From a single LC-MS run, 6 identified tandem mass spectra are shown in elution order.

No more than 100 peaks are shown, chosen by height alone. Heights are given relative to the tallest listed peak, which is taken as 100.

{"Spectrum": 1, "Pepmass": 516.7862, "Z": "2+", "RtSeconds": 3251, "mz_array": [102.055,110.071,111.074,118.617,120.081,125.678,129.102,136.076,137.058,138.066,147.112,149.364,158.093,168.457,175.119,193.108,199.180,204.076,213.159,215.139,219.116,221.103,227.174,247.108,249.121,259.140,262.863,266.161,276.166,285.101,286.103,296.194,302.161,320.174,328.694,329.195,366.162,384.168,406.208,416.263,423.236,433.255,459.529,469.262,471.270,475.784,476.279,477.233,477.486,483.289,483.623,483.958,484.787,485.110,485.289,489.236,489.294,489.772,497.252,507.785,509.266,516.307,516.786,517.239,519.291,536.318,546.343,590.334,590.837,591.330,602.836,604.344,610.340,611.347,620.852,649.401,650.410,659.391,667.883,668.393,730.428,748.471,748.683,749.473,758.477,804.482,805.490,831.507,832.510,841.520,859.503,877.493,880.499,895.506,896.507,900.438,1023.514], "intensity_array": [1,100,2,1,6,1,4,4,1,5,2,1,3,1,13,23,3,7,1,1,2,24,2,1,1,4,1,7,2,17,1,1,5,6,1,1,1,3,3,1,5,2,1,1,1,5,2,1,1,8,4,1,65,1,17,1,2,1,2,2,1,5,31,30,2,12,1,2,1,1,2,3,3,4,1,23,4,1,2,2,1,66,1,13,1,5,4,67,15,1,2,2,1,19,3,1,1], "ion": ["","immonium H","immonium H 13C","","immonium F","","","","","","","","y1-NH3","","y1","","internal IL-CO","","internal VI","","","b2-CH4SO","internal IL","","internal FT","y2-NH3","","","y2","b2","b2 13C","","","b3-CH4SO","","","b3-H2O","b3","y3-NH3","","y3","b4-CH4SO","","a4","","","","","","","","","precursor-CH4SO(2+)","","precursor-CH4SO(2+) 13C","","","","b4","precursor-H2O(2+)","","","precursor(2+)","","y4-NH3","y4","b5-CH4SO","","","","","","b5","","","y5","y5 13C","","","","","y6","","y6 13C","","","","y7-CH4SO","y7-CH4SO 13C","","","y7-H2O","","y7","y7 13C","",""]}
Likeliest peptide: HM(ox)VILFTR
Reliability: 99%
Next best: none in contention

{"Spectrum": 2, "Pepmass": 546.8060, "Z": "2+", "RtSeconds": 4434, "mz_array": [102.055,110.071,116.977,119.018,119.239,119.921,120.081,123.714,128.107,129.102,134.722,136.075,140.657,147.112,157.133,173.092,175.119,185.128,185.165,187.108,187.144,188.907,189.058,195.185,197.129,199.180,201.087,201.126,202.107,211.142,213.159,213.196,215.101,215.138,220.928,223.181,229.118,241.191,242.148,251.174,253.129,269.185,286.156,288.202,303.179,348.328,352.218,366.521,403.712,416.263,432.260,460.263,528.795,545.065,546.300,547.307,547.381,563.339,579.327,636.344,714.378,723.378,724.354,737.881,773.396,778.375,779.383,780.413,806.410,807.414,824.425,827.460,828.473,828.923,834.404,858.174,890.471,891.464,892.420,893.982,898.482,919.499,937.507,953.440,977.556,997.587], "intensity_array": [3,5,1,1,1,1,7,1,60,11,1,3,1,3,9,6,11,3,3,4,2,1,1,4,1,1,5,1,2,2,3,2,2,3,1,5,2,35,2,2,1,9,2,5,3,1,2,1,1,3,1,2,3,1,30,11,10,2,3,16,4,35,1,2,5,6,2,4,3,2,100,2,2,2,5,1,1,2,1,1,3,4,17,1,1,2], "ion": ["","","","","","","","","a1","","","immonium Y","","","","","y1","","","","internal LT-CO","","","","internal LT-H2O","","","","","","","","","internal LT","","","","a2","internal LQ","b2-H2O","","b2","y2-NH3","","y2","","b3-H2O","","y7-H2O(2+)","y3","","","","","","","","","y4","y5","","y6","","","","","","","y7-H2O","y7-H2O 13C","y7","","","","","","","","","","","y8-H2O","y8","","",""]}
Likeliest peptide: (ac)-LLTSGYLQR
Reliability: 99%
Next best: none in contention

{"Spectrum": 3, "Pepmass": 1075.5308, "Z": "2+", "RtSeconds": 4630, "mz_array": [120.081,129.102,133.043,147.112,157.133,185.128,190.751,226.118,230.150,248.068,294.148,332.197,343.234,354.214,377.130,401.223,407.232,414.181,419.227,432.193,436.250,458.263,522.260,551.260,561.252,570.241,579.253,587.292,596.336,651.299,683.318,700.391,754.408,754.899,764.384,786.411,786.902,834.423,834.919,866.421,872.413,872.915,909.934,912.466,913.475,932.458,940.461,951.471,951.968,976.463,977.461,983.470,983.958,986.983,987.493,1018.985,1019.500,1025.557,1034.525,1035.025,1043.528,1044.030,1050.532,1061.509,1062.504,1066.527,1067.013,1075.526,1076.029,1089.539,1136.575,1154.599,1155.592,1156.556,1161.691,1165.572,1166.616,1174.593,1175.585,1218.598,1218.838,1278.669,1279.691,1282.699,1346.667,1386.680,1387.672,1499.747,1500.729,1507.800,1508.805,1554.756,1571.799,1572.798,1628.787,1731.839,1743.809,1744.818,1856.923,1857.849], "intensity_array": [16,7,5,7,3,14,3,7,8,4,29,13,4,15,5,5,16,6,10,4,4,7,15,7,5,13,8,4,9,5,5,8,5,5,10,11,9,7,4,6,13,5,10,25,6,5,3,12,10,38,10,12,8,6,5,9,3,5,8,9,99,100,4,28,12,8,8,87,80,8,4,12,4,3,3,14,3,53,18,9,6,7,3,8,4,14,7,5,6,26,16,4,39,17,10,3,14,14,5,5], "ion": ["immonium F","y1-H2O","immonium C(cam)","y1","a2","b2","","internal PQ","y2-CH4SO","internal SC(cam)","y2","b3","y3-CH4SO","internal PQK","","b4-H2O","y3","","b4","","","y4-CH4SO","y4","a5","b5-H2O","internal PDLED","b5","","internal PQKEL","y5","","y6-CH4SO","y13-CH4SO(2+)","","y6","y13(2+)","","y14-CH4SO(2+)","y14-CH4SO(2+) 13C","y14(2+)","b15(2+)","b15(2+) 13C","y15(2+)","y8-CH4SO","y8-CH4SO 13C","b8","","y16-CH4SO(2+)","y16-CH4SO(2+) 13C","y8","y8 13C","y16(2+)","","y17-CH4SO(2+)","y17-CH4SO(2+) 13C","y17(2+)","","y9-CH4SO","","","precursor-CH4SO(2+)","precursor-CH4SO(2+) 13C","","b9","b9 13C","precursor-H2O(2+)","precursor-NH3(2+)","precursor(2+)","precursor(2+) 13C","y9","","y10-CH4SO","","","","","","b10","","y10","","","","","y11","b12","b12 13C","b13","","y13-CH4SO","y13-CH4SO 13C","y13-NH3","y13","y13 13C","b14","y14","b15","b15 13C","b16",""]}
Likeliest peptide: IAFSC(cam)PQKELPDLEDLM(ox)K
Reliability: 99%
Next best: none in contention

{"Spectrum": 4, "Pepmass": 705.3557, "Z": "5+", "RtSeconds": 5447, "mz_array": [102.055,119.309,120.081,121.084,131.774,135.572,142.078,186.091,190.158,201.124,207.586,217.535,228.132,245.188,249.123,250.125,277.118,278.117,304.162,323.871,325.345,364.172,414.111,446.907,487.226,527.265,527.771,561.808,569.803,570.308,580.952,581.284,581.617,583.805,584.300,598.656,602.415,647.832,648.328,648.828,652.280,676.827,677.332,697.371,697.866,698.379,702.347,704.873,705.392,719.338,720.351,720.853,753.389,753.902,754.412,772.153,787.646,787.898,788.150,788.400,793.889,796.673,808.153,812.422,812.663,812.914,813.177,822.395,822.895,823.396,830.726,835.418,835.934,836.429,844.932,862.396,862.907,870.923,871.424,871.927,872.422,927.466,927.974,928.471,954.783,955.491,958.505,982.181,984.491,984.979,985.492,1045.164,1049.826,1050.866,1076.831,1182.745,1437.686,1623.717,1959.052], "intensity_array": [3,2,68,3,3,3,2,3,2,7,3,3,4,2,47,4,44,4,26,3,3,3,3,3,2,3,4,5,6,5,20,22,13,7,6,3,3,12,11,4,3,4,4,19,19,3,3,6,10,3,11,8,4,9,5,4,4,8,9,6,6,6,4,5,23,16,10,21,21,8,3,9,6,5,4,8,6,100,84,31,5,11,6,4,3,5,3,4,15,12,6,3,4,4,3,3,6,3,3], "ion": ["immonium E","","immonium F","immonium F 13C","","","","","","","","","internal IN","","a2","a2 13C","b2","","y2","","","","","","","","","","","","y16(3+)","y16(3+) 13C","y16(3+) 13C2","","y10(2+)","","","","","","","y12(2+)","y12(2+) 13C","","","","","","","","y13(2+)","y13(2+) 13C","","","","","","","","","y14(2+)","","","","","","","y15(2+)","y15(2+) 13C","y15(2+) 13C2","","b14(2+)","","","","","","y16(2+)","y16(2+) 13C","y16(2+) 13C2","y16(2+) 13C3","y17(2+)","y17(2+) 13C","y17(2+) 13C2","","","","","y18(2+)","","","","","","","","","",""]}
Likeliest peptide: FEVGDIM(ox)LIRDHINLPGFSGQNPLRGPNDER
Reliability: 90%
Next best: none in contention

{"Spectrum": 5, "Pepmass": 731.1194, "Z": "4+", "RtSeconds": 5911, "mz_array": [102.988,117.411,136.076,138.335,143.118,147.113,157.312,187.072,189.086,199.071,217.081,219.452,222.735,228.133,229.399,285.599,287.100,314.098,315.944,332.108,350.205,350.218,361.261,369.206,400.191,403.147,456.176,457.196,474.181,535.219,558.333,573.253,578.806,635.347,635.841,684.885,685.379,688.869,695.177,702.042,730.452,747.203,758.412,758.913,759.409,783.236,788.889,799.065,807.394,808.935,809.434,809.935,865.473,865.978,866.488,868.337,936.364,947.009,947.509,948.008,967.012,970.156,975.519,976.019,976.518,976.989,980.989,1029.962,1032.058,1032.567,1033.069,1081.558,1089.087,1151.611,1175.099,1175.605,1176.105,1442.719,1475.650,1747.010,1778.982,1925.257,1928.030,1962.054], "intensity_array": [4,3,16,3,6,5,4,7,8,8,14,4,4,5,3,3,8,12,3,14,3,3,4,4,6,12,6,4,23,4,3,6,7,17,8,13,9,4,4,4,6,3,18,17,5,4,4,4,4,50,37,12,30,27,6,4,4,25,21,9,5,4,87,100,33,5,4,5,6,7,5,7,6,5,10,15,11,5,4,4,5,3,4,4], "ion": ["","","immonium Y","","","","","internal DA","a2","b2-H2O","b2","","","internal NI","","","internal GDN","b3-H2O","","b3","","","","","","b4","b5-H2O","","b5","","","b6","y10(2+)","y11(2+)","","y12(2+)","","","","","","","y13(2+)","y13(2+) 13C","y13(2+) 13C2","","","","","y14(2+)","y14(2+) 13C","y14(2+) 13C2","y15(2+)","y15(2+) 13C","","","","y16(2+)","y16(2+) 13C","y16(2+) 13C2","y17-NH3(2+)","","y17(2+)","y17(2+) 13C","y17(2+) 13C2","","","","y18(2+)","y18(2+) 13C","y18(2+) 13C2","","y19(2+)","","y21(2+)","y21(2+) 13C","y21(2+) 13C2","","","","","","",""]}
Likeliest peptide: DTDAAVGDNIGYITFVLFPRHTNASAR
Reliability: 99%
Next best: none in contention

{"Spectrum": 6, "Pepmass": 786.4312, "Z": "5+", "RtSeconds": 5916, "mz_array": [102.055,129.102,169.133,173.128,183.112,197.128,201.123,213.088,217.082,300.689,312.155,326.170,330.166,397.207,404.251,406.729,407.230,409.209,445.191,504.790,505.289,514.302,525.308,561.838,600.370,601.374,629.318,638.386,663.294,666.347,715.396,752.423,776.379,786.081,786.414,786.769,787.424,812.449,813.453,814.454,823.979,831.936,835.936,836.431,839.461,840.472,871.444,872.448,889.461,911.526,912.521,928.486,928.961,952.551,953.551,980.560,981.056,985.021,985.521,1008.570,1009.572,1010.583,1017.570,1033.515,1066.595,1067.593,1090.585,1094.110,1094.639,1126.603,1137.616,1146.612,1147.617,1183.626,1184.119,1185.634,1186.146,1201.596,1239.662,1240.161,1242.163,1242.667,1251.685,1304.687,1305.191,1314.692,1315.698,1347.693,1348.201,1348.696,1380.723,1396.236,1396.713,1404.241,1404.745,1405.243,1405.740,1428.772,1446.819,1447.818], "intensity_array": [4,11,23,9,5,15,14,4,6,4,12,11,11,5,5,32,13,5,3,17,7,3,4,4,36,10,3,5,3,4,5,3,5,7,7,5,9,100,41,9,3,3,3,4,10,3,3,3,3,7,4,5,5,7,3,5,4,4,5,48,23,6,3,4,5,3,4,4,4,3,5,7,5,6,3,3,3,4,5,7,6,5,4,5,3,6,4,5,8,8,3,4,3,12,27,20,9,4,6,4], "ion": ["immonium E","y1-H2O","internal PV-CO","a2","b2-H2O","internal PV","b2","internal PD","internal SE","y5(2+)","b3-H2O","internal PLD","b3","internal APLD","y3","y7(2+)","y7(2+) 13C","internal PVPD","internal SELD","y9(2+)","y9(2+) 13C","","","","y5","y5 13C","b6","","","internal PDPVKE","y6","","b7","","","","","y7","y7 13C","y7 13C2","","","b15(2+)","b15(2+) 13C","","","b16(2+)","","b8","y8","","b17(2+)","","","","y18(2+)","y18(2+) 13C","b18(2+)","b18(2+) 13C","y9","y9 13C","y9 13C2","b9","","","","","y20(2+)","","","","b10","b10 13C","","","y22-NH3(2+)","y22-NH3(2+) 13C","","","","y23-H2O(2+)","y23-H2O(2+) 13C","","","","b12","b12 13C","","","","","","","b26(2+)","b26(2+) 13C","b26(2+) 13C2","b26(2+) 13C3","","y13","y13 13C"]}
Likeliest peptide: ISELDAFLKEPALNEANLSNLKAPLDIPVPDPVKEK
Reliability: 99%
Next best: none in contention

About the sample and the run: The sample analysed here came from Homo sapiens. Proteolysis was carried out with trypsin. The peptide ions were fragmented by HCD.